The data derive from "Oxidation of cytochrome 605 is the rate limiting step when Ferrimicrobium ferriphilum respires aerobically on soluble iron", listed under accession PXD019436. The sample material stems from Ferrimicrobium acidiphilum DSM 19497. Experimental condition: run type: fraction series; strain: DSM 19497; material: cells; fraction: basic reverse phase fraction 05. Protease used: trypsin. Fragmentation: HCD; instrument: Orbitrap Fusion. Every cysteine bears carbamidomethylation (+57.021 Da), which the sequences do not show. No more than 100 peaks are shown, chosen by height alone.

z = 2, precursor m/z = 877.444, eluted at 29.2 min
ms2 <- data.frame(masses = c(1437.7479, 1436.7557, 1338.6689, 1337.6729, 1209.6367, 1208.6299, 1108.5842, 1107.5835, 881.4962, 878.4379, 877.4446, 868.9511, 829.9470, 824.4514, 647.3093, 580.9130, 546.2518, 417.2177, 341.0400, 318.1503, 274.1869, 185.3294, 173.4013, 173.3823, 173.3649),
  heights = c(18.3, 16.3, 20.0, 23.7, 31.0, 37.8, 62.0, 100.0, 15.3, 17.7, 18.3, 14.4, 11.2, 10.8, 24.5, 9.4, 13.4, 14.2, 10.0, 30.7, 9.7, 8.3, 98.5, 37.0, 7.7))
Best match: AVM[+15.9949]VETPEGPQPVEVR
Estimated probability: 0.90
Chemical formula: C75H124N20O26S
Protein's organism: Ferrimicrobium acidiphilum
Specificity: one end was not made by the enzyme
Residues the ladder does not order: A1-M3, P7-E8, P10-E14, V15-R16
Peaks accounted for: 1107.5835 [y10]; 1108.5842 [y10 13C]; 1208.6299 [y11]; 1209.6367 [y11 13C]; 318.1503 [b3]; 647.3093 [b6]; 1337.6729 [y12]; 1338.6689 [y12 13C]; 877.4446 [parent++]; 1437.7479 [y13 13C]; 1436.7557 [y13]; 881.4962 [y8]; 417.2177 [b4]; 546.2518 [b5]; 824.4514 [y7]; 274.1869 [y2]